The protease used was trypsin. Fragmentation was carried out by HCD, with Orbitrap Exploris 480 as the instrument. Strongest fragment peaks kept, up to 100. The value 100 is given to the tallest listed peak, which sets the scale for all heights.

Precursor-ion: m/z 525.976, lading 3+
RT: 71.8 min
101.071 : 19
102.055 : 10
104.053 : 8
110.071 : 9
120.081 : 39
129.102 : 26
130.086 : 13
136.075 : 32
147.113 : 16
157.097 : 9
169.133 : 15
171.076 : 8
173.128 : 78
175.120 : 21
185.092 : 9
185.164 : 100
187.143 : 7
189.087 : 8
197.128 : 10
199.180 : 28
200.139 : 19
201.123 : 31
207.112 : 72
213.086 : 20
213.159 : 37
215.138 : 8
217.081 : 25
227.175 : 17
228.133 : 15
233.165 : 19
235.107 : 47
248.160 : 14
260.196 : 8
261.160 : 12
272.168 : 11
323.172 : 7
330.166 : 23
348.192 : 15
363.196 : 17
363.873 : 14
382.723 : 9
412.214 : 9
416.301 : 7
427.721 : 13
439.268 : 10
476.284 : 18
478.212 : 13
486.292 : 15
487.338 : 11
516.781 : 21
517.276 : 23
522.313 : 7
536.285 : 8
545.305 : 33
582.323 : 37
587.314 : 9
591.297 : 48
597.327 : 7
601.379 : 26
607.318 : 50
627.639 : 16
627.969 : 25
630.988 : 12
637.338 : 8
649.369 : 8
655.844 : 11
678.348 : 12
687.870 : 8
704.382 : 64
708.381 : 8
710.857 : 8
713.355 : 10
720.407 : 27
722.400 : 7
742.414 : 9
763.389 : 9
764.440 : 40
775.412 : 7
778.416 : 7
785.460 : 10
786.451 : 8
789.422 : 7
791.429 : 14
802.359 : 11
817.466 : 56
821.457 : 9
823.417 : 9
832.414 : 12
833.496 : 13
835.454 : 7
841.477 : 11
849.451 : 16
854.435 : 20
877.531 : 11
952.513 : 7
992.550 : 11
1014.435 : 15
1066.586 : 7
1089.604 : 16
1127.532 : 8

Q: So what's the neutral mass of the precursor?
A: 1574.906 Da, i.e. (m/z − 1.00728) × 3.

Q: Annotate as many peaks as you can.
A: a2 185.164, y10²⁺ 582.323, b2 213.159, y1-H2O 129.102, imm Q 101.071, y6-NH3²⁺ 363.196, y1 147.113, y4 486.292, y1-NH3 130.086, y7 841.477, imm E 102.055, y6 742.414, y2 260.196, y8-NH3 952.513, y9 1066.586, y5-NH3 597.327

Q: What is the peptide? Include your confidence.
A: IVISPPQVQQPEIK
Confidence: 0.99
Alternative assignments: none close
Looks chimeric with: VINLDKDSEPDIYNAIKR, 4+, precursor 526.53. Ions: y1 175.120, y5 601.379, y6 764.440, y8 992.550, y9 1089.604